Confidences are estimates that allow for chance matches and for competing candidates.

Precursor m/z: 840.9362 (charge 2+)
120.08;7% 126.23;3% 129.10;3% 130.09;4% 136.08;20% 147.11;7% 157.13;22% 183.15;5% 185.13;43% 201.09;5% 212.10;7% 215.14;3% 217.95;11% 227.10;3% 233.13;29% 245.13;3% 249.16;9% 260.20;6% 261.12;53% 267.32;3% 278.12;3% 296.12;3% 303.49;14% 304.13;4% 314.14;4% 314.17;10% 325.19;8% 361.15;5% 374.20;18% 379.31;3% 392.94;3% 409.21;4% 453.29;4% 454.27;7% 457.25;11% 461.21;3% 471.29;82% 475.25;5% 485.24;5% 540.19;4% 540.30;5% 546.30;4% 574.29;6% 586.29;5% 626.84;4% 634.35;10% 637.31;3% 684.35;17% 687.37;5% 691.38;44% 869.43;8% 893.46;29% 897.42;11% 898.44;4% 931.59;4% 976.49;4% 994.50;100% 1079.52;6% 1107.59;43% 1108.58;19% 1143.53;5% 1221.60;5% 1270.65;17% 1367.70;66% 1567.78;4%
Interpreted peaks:
147.11 → y1
260.20 → y2
471.29 → y4
634.35 → y5
691.38 → y6
893.46 → y7
994.50 → y8
1107.59 → y9
1270.65 → y10
1367.70 → y11
684.35 → y11(2+)
1567.78 → y13
185.13 → b2
314.17 → b3
574.29 → b5
687.37 → b6
129.10 → y1-H2O
130.09 → y1-NH3
453.29 → y4-H2O
454.27 → y4-NH3
976.49 → y8-H2O
157.13 → a2
201.09 → internal AE
212.10 → internal PN
215.14 → internal IT
227.10 → internal EP
233.13 → internal PY-CO
261.12 → internal PY
304.13 → internal TW(ox)
325.19 → internal PNL
361.15 → internal TW(ox)G
475.25 → internal PYIT
136.08 → Y immonium
Peptide: IAEPYITW(ox)GYPNLK (90%)
Theoretical neutral mass: 1679.8559 Da; Explained intensity: 77%; Protein's organism: Drosophila melanogaster; Order taken from the database: P11-N12

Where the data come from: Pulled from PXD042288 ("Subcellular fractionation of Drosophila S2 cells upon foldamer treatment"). Derived from Drosophila melanogaster. Cells were separated with a subcellular protein fractionation kit with an adapted MNase step, then digested by iST with SP3. Peptides were run on nanoLC C18 with a 50-min gradient and DDA on a Q Exactive HF or Orbitrap Exploris 480. Sample details: material: cultured cells; medium: Schneider's Drosophila medium; time: 48 h. For digestion, trypsin was used. The instrument was Q Exactive HF, and the fragmentation method was HCD.